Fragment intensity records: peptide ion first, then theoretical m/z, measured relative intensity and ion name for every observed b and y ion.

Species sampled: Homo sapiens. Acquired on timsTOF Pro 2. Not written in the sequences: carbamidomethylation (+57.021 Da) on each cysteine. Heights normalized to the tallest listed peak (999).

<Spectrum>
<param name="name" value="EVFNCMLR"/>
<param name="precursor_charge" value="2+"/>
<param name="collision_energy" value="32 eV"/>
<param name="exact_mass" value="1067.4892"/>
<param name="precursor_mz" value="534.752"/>
<mz>229.118 288.203 419.243 579.274 693.317 840.385 939.454</mz>
<ab>217 538 415 532 999 866 377</ab>
<annotation>"b2" "y2" "y3" "y4" "y5" "y6" "y7"</annotation>
</Spectrum>

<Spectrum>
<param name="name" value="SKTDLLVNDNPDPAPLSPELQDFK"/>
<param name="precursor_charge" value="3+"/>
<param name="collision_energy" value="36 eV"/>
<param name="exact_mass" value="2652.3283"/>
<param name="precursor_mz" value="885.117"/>
<mz>317.182 409.208 482.243 537.267 545.293 587.311 650.351 656.823 658.377 671.356 705.349 740.868 757.445 777.396 779.393 834.417 845.936 871.488 876.446 889.452 948.952 963.478 986.515 998.487 1002.500 1076.562 1100.558 1173.615 1312.638 1341.705 1480.728</mz>
<ab>377 297 325 374 320 999 310 440 323 320 500 638 402 571 256 333 353 489 559 435 292 310 69 323 100 261 277 459 215 261 125</ab>
<annotation>"b3" "y3" "y8++" "y4" "b5" "y10++" "y5" "b12++" "b6" "y12++" "b13++" "b14++" "b7" "y14++" "y6" "y15++" "b16++" "b8" "y7" "b17++" "y17++" "y8" "b9" "y18++" "b19++" "y9" "b10" "y10" "b12" "y12" "b14"</annotation>
</Spectrum>

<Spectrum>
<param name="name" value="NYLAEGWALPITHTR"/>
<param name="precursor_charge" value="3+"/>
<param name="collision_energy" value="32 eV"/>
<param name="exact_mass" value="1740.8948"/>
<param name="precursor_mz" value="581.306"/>
<mz>278.114 362.709 462.235 514.273 576.320 591.277 627.357 640.841 648.299 676.359 724.410 732.902 834.378 837.494 905.415 908.531 1151.632</mz>
<ab>438 675 447 383 350 438 292 453 365 777 999 470 327 666 438 713 289</ab>
<annotation>"b2" "y6++" "b4" "y4" "y10++" "b5" "y5" "y11++" "b6" "y12++" "y6" "y13++" "b7" "y7" "b8" "y8" "y10"</annotation>
</Spectrum>

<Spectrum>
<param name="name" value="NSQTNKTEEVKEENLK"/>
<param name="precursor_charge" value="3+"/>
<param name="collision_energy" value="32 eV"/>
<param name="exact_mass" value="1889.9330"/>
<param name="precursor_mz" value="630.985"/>
<mz>260.197 503.282 632.325 730.883 760.420 774.374 781.407 859.488 888.952</mz>
<ab>621 612 490 681 630 999 668 434 500</ab>
<annotation>"y2" "y4" "y5" "y12++" "y6" "b7" "y13++" "y7" "y15++"</annotation>
</Spectrum>

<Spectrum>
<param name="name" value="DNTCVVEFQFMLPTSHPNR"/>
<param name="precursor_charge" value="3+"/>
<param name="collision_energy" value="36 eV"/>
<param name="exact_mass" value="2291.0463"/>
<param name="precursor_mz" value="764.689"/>
<mz>230.077 331.125 386.215 404.707 491.155 590.224 610.306 664.332 689.292 711.353 737.867 802.388 808.406 818.335 851.922 901.456 921.490 965.403 981.472 1031.995 1052.531 1199.599</mz>
<ab>492 421 999 319 514 251 528 500 397 262 524 996 638 510 843 471 535 337 889 609 283 407</ab>
<annotation>"b2" "b3" "y3" "y7++" "b4" "b5" "y5" "y11++" "b6" "y6" "y12++" "y13++" "y7" "b7" "y14++" "y15++" "y8" "b8" "y16++" "y17++" "y9" "y10"</annotation>
</Spectrum>

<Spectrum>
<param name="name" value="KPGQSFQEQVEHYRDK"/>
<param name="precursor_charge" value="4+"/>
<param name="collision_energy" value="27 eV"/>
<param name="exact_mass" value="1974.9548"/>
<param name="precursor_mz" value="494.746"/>
<mz>359.685 411.235 418.241 473.741 498.267 537.770 565.285 581.304 602.291 645.336 666.321 718.363 739.855 773.394 783.371 847.400 847.406 946.474 1074.533</mz>
<ab>47 275 204 484 541 326 209 206 377 406 999 149 393 146 253 266 186 182 213</ab>
<annotation>"y5++" "b4" "y3" "y7++" "b5" "y8++" "b10++" "y4" "y9++" "b6" "y10++" "y5" "y11++" "b7" "y12++" "y13++" "y6" "y7" "y8"</annotation>
</Spectrum>

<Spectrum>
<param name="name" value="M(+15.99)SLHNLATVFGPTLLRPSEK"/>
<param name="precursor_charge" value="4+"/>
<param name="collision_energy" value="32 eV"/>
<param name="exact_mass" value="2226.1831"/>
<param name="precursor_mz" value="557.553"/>
<mz>460.240 485.218 520.809 599.261 616.341 622.854 712.345 729.425 783.382 842.509 884.429 943.557 983.498 1040.610 1244.700</mz>
<ab>533 368 752 999 478 740 368 439 658 392 247 349 282 133 494</ab>
<annotation>"y4" "b4" "y9++" "b5" "y5" "y11++" "b6" "y6" "b7" "y7" "b8" "y8" "b9" "y9" "y11"</annotation>
</Spectrum>

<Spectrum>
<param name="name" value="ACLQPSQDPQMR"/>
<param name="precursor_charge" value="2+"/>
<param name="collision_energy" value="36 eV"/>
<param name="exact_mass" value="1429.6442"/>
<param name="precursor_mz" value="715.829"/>
<mz>232.075 306.159 345.159 473.218 531.271 570.270 646.298 657.302 774.356 861.388 900.388 958.441 1199.584</mz>
<ab>177 194 128 188 177 188 324 284 106 150 240 999 192</ab>
<annotation>"b2" "y2" "b3" "b4" "y4" "b5" "y5" "b6" "y6" "y7" "b8" "y8" "y10"</annotation>
</Spectrum>

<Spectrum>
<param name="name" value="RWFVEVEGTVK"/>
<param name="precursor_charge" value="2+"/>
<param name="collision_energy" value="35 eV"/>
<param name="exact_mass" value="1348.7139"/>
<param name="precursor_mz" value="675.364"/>
<mz>246.181 404.250 490.256 589.325 632.361 718.367 817.436 946.478 1003.500 1104.547 1203.616</mz>
<ab>496 999 818 771 617 463 557 691 577 503 476</ab>
<annotation>"y2" "y4" "b3" "b4" "y6" "b5" "b6" "b7" "b8" "b9" "b10"</annotation>
</Spectrum>

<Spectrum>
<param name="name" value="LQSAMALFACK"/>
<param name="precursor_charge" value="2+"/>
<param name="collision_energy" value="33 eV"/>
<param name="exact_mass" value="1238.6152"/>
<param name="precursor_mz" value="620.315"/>
<mz>242.150 307.143 378.181 525.249 602.297 638.333 709.370 840.411 911.448 998.480 1126.538</mz>
<ab>460 676 601 491 287 442 256 641 393 999 287</ab>
<annotation>"b2" "y2" "y3" "y4" "b6" "y5" "y6" "y7" "y8" "y9" "y10"</annotation>
</Spectrum>